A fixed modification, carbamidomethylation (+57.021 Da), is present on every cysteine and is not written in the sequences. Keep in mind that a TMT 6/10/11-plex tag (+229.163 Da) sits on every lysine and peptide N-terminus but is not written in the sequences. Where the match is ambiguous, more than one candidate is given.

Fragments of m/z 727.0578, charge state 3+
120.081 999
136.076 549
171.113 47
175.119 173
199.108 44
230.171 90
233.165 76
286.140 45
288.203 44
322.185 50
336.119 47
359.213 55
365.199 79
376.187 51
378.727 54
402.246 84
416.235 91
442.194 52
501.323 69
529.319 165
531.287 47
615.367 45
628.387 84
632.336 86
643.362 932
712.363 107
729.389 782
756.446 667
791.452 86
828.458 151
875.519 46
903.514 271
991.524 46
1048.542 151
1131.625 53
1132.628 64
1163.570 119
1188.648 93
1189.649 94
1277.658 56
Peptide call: EGINIFLDGYVPTENLR
Conf.: 99%
Next best: nothing close
Modified residues: only the fixed ones
Formula: C96[13C]4H156N23[15N]O30
Mass error: -0.4 ppm
Intensity explained: 94%
Backbone bonds with an ion: 16 of 16
Organism: Homo sapiens
Neutral mass: 2178.152 Da
Fragment matches:
* 120.08 = imm(F)
* 136.08 = imm(Y)
* 171.11 = int(GI)
* 175.12 = y1
* 199.11 = int(PT)
* 230.17 = whole tag
* 286.14 = int(LDG)
* 288.20 = y2
* 336.12 = int(DGY)
* 359.21 = b1
* 365.20 = y6^2+
* 376.19 = int(FLD)
* 402.25 = y3
* 416.24 = b2
* 442.19 = int(PTEN)
* 501.32 = a3
* 529.32 = b3
* 531.29 = y4
* 615.37 = a4
* 632.34 = y5
* 643.36 = b4
* 712.36 = y12^2+
* 729.39 = y6
* 756.45 = b5
* 828.46 = y7
* 875.52 = a6
* 903.51 = b6
* 991.52 = y8
* 1048.54 = y9
* 1131.63 = b8
* 1132.63 = b8 M+1
* 1163.57 = y10
* 1188.65 = b9
* 1189.65 = b9 M+1

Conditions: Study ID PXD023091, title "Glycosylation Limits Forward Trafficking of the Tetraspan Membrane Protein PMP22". The sample under study is from Homo sapiens. The study asks how N-glycosylation and ER quality control factors limit plasma membrane trafficking of PMP22 and its Charcot-Marie-Tooth disease variants. Myc-tagged wild type, glycosylation-deficient N41Q and unstable L16P PMP22 were expressed in HEK293 cells and co-immunoprecipitated with anti-myc beads; interacting proteins were quantified by TMT 6-plex against mock (untagged) controls. Recorded for this sample: strain: HEK293; material: cell lysate; treatment: anti-myc co-immunoprecipitation (PMP22 bait); extract: anti-myc immunoprecipitate; method: TMT 6-plex, MudPIT LC-MS/MS. Enzyme: trypsin. The spectra were recorded with HCD fragmentation.